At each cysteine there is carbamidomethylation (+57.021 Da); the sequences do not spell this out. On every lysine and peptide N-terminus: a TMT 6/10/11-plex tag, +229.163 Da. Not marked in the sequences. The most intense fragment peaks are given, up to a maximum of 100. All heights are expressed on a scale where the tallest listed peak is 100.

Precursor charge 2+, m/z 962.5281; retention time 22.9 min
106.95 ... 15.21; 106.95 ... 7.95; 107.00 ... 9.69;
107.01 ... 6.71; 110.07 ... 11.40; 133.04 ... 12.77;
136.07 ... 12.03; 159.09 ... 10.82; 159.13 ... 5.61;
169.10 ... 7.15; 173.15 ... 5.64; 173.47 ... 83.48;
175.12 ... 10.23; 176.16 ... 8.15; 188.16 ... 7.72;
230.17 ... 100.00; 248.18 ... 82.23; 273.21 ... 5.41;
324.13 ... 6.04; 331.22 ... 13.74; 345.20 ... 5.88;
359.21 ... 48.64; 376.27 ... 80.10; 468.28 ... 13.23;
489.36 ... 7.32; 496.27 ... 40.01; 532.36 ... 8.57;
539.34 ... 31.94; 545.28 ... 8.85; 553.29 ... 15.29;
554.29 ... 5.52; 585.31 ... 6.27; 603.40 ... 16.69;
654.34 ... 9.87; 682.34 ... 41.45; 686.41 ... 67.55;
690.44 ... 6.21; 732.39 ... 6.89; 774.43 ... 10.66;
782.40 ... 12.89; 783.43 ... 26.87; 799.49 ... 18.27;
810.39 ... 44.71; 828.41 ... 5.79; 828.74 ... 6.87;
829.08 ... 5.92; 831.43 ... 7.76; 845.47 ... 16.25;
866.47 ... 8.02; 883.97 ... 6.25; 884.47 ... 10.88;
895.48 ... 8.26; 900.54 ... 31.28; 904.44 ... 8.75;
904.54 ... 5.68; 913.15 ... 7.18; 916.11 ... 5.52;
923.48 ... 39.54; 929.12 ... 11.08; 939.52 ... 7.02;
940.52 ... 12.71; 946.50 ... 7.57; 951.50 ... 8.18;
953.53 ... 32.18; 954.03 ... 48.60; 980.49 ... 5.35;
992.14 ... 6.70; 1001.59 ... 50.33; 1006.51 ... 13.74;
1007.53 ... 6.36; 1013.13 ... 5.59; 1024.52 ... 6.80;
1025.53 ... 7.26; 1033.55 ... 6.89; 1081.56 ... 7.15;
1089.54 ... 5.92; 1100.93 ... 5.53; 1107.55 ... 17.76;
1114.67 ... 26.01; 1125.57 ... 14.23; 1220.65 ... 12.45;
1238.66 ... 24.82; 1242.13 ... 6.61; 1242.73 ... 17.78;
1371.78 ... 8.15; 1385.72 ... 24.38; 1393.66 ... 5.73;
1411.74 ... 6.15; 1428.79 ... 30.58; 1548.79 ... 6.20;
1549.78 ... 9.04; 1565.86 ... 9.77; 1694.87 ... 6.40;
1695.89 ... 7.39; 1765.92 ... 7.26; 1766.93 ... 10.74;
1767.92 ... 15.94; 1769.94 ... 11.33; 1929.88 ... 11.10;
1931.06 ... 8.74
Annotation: 110.07 -> H immonium, 136.07 -> Y immonium, 230.17 -> intact tag, 324.13 -> internal HGE, 331.22 -> a1, 359.21 -> b1, 376.27 -> y1, 468.28 -> a2, 496.27 -> b2, 539.34 -> y2, 553.29 -> b3, 554.29 -> b8-18^2, 654.34 -> a4, 682.34 -> b4, 686.41 -> y3, 774.43 -> y11-18^2, 782.40 -> a5, 783.43 -> y11^2, 799.49 -> y4, 810.39 -> b5, 895.48 -> a6, 900.54 -> y5, 923.48 -> b6, 953.53 -> precursor-18^2, 954.03 -> precursor-17^2, 1001.59 -> y6, 1006.51 -> b7-18, 1024.52 -> b7, 1107.55 -> b8-18, 1114.67 -> y7, 1125.57 -> b8, 1220.65 -> b9-18, 1238.66 -> b9, 1242.73 -> y8, 1371.78 -> y9, 1385.72 -> b10, 1428.79 -> y10, 1548.79 -> b11, 1549.78 -> b11+i, 1565.86 -> y11
Putative IDs:
- EHGEQITTIFYK (near certain, 99%)
PTMs: only the fixed ones
Molecular formula: C83[13C]8H140N18[15N]2O25
Theoretical neutral mass: 1923.0508 Da
Precursor error: -4.7 ppm
Bond coverage: 11 of 11
Source protein: nitric oxide dioxygenase (CTHT_0058780, G0SCY1)
Species: Chaetomium thermophilum
Observed mass: 1923.042 Da

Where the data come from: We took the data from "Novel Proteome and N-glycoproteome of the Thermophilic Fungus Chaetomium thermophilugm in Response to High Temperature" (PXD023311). The analysed material came from Thermochaetoides thermophila. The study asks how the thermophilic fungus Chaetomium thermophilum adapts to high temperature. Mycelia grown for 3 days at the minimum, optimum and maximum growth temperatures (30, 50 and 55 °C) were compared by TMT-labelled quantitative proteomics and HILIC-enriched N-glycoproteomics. The protease used was trypsin. The measurements used Q Exactive Plus as the mass spectrometer and HCD for fragmentation.